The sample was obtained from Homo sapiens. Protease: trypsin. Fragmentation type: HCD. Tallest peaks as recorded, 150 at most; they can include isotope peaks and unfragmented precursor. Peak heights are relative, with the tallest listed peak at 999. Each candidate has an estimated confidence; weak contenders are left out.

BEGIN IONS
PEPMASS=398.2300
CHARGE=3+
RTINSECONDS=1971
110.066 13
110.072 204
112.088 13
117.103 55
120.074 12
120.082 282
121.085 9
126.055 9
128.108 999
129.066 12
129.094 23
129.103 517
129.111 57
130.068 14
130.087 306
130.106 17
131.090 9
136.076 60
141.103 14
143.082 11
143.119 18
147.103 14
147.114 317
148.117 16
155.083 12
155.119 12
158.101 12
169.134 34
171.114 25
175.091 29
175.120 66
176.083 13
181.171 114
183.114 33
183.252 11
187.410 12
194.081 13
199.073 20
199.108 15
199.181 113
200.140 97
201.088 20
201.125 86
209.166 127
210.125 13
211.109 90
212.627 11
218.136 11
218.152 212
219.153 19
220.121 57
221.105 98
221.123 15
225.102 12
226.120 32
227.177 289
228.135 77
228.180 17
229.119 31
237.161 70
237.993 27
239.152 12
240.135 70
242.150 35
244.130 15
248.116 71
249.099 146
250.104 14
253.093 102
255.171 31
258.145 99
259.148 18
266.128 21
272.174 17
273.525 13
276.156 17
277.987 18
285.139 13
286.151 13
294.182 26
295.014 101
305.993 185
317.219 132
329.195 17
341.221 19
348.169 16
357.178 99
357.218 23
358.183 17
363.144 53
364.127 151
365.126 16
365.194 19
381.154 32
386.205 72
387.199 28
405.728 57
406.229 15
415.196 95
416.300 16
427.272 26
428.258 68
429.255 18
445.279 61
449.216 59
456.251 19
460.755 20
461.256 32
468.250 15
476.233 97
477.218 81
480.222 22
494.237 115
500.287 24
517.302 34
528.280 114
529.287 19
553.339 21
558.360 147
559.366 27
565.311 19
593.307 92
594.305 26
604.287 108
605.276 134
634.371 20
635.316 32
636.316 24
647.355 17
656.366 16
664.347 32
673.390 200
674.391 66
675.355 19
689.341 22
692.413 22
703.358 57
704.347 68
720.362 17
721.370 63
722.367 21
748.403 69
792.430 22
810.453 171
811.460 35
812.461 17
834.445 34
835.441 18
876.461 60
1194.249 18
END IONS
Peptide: [Acetyl]-LVQHDLQVAK (prob. 99%)
Mods: acetylation on the N-terminus | Molecular formula: C53H89N15O16 | Monoisotopic mass: 1191.6612 Da | Bonds covered: 8 of 9 | Protein's organism: Homo sapiens | Neutral mass: 1191.668 Da | Residues whose order the peaks leave open: L1-V2
Peak labels:
128.108	a1
129.103	y1-H2O
147.114	y1
130.087	y1-NH3
227.177	a2
218.152	y2
110.072	imm(H)
673.390	y6
810.453	y7
558.360	y5
317.219	y3
494.237	int QHDL
253.093	int HD
357.178	int DLQ
200.140	y2-H2O
201.125	y2-NH3
228.135	int VQ
237.161	b2-H2O
748.403	b6
428.258	y4-NH3
674.391	y6 M+1
445.279	y4
876.461	b7
405.728	y7(2+)
242.150	int LQ
811.460	y7 M+1
381.154	int QHD
635.316	b5
255.171	b2
229.119	int DL
559.366	y5 M+1
171.114	int VA
636.316	b5 M+1
792.430	y7-H2O
480.222	int VQHD
266.128	int QH
460.755	y8-H2O(2+)
456.251	int DLQV
341.221	int LQV
365.194	int VQH
219.153	y2 M+1
143.119	int VA-CO
228.180	a2 M+1
812.461	y7 M+2
358.183	int DLQ M+1
148.117	y1 M+1
656.366	y6-NH3
406.229	y7(2+) M+1
131.090	y1-NH3 M+1